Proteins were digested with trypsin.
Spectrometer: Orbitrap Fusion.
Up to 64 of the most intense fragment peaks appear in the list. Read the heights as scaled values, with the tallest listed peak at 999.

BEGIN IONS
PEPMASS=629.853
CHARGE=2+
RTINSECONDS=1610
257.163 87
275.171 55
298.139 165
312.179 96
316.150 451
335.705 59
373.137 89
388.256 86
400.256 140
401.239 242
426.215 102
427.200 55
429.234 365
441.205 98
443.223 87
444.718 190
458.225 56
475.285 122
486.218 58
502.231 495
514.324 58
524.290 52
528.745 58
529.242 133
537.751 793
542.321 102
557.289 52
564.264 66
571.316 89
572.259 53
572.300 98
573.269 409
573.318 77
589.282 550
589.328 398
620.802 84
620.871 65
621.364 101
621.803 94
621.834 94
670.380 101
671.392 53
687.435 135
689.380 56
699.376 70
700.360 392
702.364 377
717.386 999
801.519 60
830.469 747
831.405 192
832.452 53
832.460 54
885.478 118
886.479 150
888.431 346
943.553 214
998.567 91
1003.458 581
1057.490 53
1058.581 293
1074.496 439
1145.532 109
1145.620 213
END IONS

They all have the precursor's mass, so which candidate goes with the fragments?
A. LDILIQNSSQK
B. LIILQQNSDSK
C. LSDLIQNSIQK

Option C: LSDLIQNSIQK. Matching the b and y ions to the spectrum gives 3 for A, 2 for B and 14 for C.

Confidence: very high
Peak identities:
* 257.163 = y2-H2O+
* 275.171 = y2+
* 298.139 = b3-H2O+
* 316.150 = b3+
* 388.256 = y3+
* 401.239 = a4+
* 429.234 = b4+
* 443.223 = IQNS internal
* 475.285 = y4+
* 514.324 = a5+
* 542.321 = b5+
* 571.316 = y5-H2O+
* 572.300 = y5-NH3+
* 573.318 = y10++
* 589.328 = y5+
* 670.380 = b6+
* 699.376 = y6-H2O+
* 700.360 = y6-NH3+
* 717.386 = y6+
* 830.469 = y7+
* 943.553 = y8+
* 1058.581 = y9+
* 1145.620 = y10+